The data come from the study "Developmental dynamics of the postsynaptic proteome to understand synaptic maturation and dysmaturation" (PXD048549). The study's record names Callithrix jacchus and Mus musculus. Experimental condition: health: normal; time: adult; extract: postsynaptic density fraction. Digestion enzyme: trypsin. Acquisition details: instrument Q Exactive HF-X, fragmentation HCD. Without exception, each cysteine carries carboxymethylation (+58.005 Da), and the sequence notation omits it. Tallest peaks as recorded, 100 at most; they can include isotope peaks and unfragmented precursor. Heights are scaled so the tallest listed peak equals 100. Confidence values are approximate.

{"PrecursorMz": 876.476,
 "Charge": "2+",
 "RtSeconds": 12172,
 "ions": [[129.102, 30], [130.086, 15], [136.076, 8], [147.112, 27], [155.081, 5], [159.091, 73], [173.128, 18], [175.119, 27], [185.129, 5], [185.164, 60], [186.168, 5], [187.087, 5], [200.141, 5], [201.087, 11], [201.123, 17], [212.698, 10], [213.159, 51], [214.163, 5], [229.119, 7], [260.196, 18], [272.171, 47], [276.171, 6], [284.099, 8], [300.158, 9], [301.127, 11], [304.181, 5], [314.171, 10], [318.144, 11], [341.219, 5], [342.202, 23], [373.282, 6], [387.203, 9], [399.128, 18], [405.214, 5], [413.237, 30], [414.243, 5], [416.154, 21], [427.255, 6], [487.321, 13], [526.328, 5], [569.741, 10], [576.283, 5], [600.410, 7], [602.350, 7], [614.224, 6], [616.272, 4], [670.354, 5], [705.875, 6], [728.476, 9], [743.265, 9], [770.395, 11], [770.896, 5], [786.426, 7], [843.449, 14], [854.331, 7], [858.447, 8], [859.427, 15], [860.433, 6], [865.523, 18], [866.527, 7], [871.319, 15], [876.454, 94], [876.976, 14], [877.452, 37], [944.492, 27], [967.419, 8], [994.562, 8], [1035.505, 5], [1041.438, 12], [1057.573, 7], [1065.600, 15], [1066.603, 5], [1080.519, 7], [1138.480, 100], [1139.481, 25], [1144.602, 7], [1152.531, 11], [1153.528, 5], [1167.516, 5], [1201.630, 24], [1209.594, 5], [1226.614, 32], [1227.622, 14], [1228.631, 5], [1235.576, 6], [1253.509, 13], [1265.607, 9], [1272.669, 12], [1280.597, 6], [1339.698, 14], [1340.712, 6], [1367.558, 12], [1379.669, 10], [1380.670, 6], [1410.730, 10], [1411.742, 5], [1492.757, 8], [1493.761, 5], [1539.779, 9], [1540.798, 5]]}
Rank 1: LVEALCAEHQINLIK 99%
Modifications: only the fixed ones; Monoisotopic mass: 1750.9288 Da; Bond coverage: 13 of 14; Organism: Mus musculus; Neutral mass: 1750.937 Da; Order taken from the database: L1-V2
Peaks accounted for: y1+ 147.112; y2+ 260.196; y3+ 373.282; y4+ 487.321; y5+ 600.410; y6+ 728.476; y7+ 865.523; y8+ 994.562; y9+ 1065.600; y10+ 1226.614; y11+ 1339.698; y11++ 670.354; y12+ 1410.730; y12++ 705.875; y13+ 1539.779; y13++ 770.395; b2+ 213.159; b3+ 342.202; b4+ 413.237; b5+ 526.328; b10+ 1152.531; b11+ 1265.607; b12+ 1379.669; b13+ 1492.757; y1-H2O+ 129.102; y1-NH3+ 130.086; y10-NH3+ 1209.594; a2+ 185.164; EAL internal 314.171; INL internal 341.219; a2+ M+1 186.168; b2+ M+1 214.163; b4+ M+1 414.243; y13++ M+1 770.896; y7+ M+1 866.527; y9+ M+1 1066.603; b10+ M+1 1153.528; y10+ M+1 1227.622; y10+ M+2 1228.631; y11+ M+1 1340.712; b12+ M+1 1380.670; y12+ M+1 1411.742; b13+ M+1 1493.761